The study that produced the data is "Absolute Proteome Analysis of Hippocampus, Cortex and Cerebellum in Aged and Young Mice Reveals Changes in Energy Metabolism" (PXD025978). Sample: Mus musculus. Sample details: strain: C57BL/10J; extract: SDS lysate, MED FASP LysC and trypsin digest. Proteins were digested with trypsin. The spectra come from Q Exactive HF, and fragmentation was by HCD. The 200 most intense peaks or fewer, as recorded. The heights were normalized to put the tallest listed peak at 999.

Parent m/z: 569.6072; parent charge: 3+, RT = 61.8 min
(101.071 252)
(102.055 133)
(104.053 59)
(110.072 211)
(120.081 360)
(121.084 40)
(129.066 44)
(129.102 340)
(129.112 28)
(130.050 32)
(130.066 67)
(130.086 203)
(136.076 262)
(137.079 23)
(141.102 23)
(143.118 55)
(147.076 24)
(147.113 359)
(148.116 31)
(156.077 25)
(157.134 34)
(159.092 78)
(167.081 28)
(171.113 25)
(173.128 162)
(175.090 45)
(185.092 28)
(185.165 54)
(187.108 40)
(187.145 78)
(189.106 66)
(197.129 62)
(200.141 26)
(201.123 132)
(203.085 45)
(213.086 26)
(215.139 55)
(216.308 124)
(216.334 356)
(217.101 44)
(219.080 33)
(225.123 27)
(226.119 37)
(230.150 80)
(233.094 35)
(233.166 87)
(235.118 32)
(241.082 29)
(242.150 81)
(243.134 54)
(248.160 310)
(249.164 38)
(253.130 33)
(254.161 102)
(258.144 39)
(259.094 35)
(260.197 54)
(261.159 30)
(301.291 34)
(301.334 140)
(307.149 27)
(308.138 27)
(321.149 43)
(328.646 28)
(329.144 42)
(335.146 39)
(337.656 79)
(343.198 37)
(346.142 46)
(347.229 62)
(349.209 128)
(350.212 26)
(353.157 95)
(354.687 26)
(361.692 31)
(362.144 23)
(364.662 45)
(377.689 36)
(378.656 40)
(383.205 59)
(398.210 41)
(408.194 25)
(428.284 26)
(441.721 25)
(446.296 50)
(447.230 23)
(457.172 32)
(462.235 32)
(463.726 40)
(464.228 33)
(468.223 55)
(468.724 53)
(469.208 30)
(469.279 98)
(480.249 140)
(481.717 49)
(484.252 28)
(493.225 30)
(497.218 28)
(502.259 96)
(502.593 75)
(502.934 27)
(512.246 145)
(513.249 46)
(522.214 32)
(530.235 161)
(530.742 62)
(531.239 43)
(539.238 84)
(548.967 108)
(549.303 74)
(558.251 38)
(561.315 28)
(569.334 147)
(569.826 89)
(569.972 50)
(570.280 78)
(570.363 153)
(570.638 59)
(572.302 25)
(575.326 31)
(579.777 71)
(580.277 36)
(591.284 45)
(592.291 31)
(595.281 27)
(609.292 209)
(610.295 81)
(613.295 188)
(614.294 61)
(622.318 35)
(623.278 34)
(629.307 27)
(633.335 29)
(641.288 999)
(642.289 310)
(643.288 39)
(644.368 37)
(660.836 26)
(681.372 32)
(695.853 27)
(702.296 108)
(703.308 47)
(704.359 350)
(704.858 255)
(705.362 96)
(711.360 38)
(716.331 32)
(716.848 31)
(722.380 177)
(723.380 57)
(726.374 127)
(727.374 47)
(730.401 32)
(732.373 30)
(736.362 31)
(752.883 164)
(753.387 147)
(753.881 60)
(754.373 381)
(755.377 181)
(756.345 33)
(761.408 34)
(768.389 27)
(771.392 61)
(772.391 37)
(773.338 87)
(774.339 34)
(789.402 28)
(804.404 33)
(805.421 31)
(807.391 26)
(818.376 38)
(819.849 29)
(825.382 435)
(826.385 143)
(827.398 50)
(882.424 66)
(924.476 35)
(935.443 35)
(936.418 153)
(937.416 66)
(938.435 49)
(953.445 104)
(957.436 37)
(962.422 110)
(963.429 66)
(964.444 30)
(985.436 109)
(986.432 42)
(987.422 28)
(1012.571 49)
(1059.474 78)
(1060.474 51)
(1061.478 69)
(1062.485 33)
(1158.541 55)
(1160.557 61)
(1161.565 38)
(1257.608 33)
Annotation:
immonium Q: 101.071
immonium E: 102.055
immonium M: 104.053
y1-18: 129.102
a1: 129.112
y1-17: 130.086
y1: 147.113
y1 isotope: 148.116
CL-28 internal: 189.106
EL-28 internal: 215.139
CL internal: 217.101
EL-18 internal: 225.123
y2-18: 230.150
MT internal: 233.094
EE-18 internal: 241.082
LQ internal: 242.150
EL internal: 243.134
y2: 248.160
y2 isotope: 249.164
b2: 254.161
EE internal: 259.094
b5^2+: 321.149
CLE internal: 346.142
y3: 349.209
y3 isotope: 350.212
y6^2+: 361.692
b6^2+: 377.689
b3: 383.205
b7^2+: 441.721
y4-18: 462.235
y8-18^2+: 468.223
y8-18^2+ isotope: 468.724
y4: 480.249
a4: 484.252
b8^2+: 493.225
b4: 512.246
b4 isotope: 513.249
y5-18: 591.284
y5-18 isotope: 592.291
y5: 609.292
y5 isotope: 610.295
a5: 613.295
a5 isotope: 614.294
b5-18: 623.278
b5: 641.288
b5 isotope: 642.289
b5 2nd isotope: 643.288
y6-18: 704.359
y6-18 isotope: 705.362
y6: 722.380
y6 isotope: 723.380
a6: 726.374
a6 isotope: 727.374
b6-18: 736.362
b6: 754.373
b6 isotope: 755.377
y7: 825.382
y7 isotope: 826.385
b7: 882.424
y8-18: 935.443
y8-17: 936.418
y8-17 isotope: 937.416
y8: 953.445
b8: 985.436
b8 isotope: 986.432
Peptide: RPEEELQCLEMTTK
Reliability: high, 99%
Competing matches: none
Mods: none; Formula: C70H119N19O26S2; Precursor mass error: -1.0 ppm; Explained intensity: 49%; Backbone bonds with an ion: 12 of 13; Taxon: Mus musculus; Neutral mass: 1705.800 Da
Likely co-fragmented peptide: NTHWYAPPERTESFDVVTK, 4+, precursor 570.03. Ions: y3 347.229, b3 353.157, y4 446.296, b4 539.238, b5 702.296, b6 773.338